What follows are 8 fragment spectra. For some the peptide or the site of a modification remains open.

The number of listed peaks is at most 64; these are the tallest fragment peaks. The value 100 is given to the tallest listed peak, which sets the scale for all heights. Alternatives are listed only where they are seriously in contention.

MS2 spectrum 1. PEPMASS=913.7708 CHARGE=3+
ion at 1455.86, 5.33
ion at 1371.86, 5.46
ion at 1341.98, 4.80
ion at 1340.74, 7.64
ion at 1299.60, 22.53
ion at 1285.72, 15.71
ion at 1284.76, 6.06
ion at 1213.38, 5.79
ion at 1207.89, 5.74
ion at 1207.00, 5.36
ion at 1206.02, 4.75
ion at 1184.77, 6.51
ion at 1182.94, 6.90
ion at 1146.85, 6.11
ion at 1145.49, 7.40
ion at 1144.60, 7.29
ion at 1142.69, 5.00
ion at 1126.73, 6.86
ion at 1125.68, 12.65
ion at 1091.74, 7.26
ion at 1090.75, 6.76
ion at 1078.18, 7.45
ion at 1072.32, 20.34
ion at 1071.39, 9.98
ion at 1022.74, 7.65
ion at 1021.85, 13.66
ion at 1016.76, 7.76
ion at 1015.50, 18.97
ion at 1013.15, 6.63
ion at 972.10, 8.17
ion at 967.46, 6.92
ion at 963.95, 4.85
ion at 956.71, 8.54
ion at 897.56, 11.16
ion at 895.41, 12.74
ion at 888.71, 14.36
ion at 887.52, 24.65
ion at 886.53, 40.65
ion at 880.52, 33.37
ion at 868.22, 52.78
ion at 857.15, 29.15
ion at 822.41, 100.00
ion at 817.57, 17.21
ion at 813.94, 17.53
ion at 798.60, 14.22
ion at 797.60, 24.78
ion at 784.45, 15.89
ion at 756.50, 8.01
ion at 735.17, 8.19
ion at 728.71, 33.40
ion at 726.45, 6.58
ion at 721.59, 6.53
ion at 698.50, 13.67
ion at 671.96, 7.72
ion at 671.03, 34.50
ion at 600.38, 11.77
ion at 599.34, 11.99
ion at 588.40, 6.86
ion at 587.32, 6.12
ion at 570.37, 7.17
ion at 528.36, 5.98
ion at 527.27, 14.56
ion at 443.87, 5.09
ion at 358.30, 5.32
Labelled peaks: {"y8": 886.53, "y12^2": 671.03, "y13^2": 728.71, "b8-18": 880.52, "y15^2": 857.15, "y8+i": 887.52, "y23^2": 1299.60, "y9": 1015.50, "b6": 698.50, "y18^2": 1021.85, "b5": 599.34, "y19^2": 1071.39, "y12": 1340.74, "y10": 1144.60, "b20^2": 1146.85, "b11": 1284.76, "y13": 1455.86, "a3": 358.30, "y8^2": 443.87, "y22^2": 1206.02}
Hits:
1. (carb)-VWGNVVTVEWADPVEEPDPEVMAK, 35%
Neutral mass: 2738.291 Da

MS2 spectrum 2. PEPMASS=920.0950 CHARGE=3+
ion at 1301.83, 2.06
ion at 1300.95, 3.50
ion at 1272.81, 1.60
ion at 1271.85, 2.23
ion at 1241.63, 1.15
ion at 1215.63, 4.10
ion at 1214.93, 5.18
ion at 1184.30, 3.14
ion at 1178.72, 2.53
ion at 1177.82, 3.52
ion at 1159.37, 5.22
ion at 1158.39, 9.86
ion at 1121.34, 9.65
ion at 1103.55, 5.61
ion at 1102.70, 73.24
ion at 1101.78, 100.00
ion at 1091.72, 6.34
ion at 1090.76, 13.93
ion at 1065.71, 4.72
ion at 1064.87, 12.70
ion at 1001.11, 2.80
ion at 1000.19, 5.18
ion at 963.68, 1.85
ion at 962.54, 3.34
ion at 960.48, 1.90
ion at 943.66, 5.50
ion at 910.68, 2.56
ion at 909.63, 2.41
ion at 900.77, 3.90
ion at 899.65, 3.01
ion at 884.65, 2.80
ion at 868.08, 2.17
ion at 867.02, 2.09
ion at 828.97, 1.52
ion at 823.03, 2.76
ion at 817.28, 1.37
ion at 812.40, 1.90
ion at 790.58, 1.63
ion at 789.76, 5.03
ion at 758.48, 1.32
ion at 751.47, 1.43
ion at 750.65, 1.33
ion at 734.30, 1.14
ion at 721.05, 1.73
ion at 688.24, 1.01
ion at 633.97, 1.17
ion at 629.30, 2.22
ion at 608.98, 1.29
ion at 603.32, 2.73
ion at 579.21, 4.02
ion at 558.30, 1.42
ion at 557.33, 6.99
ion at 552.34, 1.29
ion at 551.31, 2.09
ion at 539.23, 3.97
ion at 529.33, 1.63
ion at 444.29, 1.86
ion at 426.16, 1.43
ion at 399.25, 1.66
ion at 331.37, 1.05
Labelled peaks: {"y20^2": 1101.78, "y21^2": 1158.39, "b6": 557.33, "y22^2": 1214.93, "b6-18": 539.23, "y24^2": 1300.95, "y10": 962.54, "y7": 603.32, "y17^2": 909.63, "y10+i": 963.68, "b6+i": 558.30}
Hits:
1. ASGDLIPWTVSEQFQDPDFGGLSGGR plus a sodium ion in place of a proton (+21.982 Da), site not determined, 40%
Neutral mass: 2757.263 Da

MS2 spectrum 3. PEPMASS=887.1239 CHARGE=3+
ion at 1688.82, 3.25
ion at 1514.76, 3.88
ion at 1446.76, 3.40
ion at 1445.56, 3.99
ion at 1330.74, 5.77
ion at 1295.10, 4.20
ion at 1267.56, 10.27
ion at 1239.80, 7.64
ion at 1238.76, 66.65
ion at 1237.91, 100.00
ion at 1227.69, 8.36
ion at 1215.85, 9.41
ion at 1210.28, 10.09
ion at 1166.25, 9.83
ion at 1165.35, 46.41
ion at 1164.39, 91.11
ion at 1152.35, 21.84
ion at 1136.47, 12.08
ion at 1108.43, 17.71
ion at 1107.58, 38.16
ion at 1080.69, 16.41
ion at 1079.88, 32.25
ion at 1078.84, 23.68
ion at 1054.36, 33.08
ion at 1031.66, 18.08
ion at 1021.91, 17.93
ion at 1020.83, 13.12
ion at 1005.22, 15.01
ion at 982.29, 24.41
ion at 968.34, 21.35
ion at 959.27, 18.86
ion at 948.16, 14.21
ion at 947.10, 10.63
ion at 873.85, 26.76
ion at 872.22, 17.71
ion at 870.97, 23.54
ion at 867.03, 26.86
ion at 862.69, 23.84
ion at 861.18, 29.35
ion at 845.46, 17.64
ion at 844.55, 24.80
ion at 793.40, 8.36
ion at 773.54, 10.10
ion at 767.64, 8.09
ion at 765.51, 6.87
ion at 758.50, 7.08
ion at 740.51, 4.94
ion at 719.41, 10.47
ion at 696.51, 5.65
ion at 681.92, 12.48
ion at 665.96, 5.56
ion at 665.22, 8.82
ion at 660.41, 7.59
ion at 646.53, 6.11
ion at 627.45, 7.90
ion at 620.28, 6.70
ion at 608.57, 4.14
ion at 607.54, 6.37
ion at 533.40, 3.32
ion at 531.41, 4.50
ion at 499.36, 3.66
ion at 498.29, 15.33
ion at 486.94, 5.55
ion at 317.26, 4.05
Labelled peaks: {"y22^2": 1237.91, "y21^2": 1164.39, "y19^2": 1054.36, "y16^2": 873.85, "y8 or b14^2": 844.55, "y17^2": 947.10, "y7": 773.54, "y6": 660.41, "y14^2": 765.51, "b11": 1330.74, "y5": 531.41, "y3": 317.26, "b12": 1445.56, "b12+i": 1446.76}
Hits:
1. K(cam)FGYVDFESAEDLEKALELTGLK, 45%
2. (cam)-KFGYVDFESAEDLEKALELTGLK, 40%
The site of the modification is ambiguous.
Neutral mass: 2658.350 Da

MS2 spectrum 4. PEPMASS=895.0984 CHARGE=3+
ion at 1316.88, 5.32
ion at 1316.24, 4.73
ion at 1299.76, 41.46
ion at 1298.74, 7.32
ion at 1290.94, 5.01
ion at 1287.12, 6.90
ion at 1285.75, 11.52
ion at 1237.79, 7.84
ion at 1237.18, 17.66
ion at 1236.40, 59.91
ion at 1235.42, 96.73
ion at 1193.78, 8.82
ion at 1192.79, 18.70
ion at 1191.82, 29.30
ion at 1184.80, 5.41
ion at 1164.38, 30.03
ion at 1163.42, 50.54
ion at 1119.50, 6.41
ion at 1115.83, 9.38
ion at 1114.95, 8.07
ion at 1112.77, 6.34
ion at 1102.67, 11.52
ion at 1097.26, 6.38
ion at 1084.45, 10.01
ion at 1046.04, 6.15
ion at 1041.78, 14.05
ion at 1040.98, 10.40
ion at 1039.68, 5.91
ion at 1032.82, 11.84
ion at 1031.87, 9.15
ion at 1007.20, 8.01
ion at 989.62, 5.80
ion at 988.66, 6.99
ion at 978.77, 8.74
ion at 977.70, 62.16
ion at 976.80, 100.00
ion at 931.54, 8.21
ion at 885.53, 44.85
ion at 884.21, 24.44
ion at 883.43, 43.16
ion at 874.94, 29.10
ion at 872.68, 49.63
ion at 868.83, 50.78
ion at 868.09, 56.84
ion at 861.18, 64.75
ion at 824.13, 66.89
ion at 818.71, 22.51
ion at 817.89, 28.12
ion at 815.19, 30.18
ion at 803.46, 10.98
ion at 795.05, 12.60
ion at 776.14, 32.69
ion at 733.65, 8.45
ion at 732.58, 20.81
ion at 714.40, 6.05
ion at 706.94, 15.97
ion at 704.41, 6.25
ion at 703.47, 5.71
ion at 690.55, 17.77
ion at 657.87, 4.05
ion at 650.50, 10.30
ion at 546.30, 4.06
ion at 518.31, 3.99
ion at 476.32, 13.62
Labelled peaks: {"y16^2": 976.80, "y21^2": 1235.42, "y21^3": 824.13, "b15-18^2": 868.09, "y19^2": 1163.42, "y19^3": 776.14, "y20^2": 1191.82, "y12^2": 732.58, "y20^3": 795.05, "y22^2": 1285.75, "y17^2": 1040.98, "y8": 931.54, "y18^2": 1114.95, "y9": 1119.50, "b19^2": 1112.77, "a7": 704.41, "b18-18^2": 1046.04, "b7-18": 714.40, "y6": 703.47}
Hits:
1. ITSGPFEPDLYKSEM(cam)EVQDAELK, 30%
Neutral mass: 2682.273 Da

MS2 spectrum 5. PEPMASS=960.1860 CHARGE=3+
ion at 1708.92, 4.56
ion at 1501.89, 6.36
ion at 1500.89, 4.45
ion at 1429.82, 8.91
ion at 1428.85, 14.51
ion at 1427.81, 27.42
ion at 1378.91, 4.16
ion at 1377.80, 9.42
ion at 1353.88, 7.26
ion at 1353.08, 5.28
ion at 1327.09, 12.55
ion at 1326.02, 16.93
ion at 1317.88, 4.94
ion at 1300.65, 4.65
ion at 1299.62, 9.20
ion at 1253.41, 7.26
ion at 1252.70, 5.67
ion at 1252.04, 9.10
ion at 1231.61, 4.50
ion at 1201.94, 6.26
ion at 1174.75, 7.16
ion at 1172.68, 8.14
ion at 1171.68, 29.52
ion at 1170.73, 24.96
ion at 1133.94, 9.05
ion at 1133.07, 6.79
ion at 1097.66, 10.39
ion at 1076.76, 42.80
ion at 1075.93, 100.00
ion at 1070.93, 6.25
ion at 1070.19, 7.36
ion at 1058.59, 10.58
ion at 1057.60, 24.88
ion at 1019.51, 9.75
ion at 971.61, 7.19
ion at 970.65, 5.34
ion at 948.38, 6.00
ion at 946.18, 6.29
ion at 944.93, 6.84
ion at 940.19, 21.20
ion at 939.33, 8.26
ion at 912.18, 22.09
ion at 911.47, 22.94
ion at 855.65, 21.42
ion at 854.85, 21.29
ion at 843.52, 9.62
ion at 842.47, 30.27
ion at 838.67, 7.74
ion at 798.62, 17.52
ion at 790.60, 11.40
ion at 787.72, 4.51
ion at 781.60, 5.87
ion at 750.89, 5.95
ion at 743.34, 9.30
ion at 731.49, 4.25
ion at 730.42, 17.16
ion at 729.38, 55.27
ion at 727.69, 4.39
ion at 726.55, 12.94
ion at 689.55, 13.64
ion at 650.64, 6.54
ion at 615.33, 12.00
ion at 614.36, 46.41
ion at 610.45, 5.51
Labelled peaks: {"b20^2": 1075.93, "y6": 729.38, "y5": 614.36, "y7 or b8": 842.47, "b11": 1171.68, "b13": 1427.81, "y10": 1170.73, "y9": 1057.60, "b17^2": 911.47, "y15^2 or b16^2": 854.85, "b15^2": 798.62, "y6+i": 730.42, "b13+i": 1428.85, "y13^2": 726.55, "y5+i": 615.33, "y14^2": 790.60, "y9+i": 1058.59, "y18^2 or b19^2": 1019.51, "b7": 743.34, "b12": 1299.62, "b11+i": 1172.68, "b9": 971.61, "y21^2": 1174.75, "b21^2": 1133.07, "y14-18^2": 781.60, "y8": 970.65, "b12+i": 1300.65, "b16": 1708.92}
Hits:
1. (cam)-AAMEALVVEVTKQPAIISQLDPVNER, 40%
2. AAM(cam)EALVVEVTKQPAIISQLDPVNER, 20%
3. AAME(cam)ALVVEVTKQPAIISQLDPVNER, 5%
The site of the modification is ambiguous.
Neutral mass: 2877.536 Da

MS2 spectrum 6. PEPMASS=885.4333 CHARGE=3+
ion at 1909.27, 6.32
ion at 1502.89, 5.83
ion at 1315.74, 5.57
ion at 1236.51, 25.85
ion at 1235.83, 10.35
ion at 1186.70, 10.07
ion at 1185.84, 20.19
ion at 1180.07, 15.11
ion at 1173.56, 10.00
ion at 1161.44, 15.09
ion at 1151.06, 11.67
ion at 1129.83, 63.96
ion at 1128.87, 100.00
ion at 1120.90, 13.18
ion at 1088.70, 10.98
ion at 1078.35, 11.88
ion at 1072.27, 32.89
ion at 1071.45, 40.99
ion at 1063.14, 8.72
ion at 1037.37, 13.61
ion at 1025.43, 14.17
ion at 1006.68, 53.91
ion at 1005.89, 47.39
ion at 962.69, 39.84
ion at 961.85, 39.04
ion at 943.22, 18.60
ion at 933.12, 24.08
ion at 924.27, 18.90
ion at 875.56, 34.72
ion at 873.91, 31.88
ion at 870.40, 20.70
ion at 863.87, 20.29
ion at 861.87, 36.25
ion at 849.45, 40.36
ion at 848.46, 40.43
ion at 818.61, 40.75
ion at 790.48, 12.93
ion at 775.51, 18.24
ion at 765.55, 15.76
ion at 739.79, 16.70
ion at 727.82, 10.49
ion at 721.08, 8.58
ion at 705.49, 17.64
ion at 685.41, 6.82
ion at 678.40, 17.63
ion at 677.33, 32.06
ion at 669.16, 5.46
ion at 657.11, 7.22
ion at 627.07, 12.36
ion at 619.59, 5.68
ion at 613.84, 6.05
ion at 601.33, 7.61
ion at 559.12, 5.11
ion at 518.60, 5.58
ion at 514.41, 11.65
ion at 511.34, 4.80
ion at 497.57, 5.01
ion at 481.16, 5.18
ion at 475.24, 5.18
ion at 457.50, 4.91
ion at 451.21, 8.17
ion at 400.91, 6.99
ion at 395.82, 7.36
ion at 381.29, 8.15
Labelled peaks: {"y20^2": 1128.87, "y18^2": 1005.89, "y19^2": 1071.45, "y17^2": 961.85, "y5": 677.33, "b18^2": 933.12, "b18-18^2": 924.27, "y5+i": 678.40, "b20-18^2": 1037.37, "y6": 790.48, "b5": 514.41, "y9": 1088.70, "b14^2": 727.82, "y22^2": 1235.83, "b4-18": 381.29, "y10^2": 601.33, "y6^2": 395.82, "y11": 1315.74}
Hits:
1. IATLDMSSDQIAANLQAVINEVC(cam)R with a sodium ion in place of a proton (+21.982 Da) (unlocalised), 90%
Protein match: Large ribosomal subunit protein uL1m (MRPL1, Q9BYD6); Neutral mass: 2653.278 Da

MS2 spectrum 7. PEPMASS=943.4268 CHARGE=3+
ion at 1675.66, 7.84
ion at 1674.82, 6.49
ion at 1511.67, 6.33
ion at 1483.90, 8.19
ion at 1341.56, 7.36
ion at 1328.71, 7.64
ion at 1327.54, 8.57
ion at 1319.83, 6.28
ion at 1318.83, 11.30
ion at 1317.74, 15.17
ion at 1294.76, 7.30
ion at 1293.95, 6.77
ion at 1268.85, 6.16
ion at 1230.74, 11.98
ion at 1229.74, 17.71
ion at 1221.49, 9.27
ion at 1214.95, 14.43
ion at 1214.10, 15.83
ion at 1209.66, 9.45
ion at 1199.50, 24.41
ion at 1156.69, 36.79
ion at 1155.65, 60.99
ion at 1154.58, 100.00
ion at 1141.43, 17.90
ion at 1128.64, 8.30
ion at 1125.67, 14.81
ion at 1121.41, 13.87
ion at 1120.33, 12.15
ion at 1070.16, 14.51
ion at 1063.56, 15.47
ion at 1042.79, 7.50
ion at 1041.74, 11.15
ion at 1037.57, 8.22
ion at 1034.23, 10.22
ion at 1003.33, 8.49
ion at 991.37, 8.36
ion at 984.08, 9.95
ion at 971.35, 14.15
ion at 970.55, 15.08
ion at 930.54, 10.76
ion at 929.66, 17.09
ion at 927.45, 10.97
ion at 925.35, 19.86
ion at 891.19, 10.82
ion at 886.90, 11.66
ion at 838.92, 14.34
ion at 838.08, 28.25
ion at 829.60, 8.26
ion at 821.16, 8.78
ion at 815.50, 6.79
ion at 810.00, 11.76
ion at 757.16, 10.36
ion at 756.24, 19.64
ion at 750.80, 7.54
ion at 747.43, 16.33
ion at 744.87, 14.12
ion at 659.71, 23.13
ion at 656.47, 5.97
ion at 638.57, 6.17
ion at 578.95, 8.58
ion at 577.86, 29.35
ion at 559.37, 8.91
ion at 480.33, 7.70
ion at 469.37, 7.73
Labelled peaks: {"y10": 1154.58, "y10+i": 1155.65, "y10^2": 577.86, "b14^2": 838.08, "y11^2": 659.71, "b13^2": 756.24, "y19^2": 1141.43, "b13-18^2": 747.43, "y11": 1317.74, "y8": 970.55, "b19^2": 1125.67, "y12^2": 744.87, "y11+i": 1318.83, "b11": 1209.66, "y20^2": 1221.49, "y22^2": 1327.54, "b14+i": 1675.66, "y4": 480.33, "b23^2": 1341.56, "b14": 1674.82, "b13": 1511.67}
Hits:
1. SSVNC(cam)PFSSQDMK(carb)YPSPFFVFGEK, 40%
Neutral mass: 2827.259 Da

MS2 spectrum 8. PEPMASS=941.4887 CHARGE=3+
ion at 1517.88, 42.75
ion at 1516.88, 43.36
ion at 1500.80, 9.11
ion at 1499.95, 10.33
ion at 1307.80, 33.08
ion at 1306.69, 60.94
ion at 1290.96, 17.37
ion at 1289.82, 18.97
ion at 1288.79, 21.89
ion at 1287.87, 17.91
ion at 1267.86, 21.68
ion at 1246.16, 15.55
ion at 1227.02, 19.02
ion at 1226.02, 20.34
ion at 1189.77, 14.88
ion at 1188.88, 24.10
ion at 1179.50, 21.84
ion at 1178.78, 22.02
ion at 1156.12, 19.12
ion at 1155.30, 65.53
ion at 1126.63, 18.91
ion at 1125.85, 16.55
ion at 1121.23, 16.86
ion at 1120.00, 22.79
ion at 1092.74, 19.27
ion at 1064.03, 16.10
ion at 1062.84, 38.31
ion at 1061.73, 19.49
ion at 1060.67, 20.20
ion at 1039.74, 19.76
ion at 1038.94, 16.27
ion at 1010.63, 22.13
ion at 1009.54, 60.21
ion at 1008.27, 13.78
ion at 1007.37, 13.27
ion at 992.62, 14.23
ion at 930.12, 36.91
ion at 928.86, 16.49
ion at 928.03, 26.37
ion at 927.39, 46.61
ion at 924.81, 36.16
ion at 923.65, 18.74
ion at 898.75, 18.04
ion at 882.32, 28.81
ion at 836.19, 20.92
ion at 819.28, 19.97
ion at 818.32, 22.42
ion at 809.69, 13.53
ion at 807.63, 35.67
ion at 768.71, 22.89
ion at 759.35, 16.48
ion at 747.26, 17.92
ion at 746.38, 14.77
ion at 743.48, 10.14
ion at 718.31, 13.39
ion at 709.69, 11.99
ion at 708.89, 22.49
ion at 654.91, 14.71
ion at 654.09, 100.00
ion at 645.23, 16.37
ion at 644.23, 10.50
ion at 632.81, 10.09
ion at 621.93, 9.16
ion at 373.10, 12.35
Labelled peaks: {"y11^2": 654.09, "y11": 1306.69, "y8": 1009.54, "b18-18^2": 927.39, "b14": 1516.88, "b14+i": 1517.88, "b15^2": 807.63, "y11+i": 1307.80, "y15^2": 882.32, "b11": 1188.88, "y13^2": 768.71, "y14^2": 818.32, "y8+i": 1010.63, "y11-18": 1288.79, "b22^2": 1226.02, "b10": 1060.67, "y11-18+i": 1289.82, "b17-18^2": 898.75, "b12": 1287.87, "b14^2 or y13-18^2": 759.35, "y18^2": 1038.94, "b11+i": 1189.77, "b7": 746.38, "y3": 373.10}
Hits:
1. LLDFGSLSNLQVTQPTVGM(ox)NFK(carb)TPR, 35%
Neutral mass: 2821.444 Da

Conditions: The study covers Homo sapiens and Mus musculus. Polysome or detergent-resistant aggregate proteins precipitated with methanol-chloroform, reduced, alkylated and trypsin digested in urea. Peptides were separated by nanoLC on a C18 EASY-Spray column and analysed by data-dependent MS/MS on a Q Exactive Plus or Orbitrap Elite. Proteins were subjected to digestion with trypsin. Fragment tolerance: 0.5 m/z.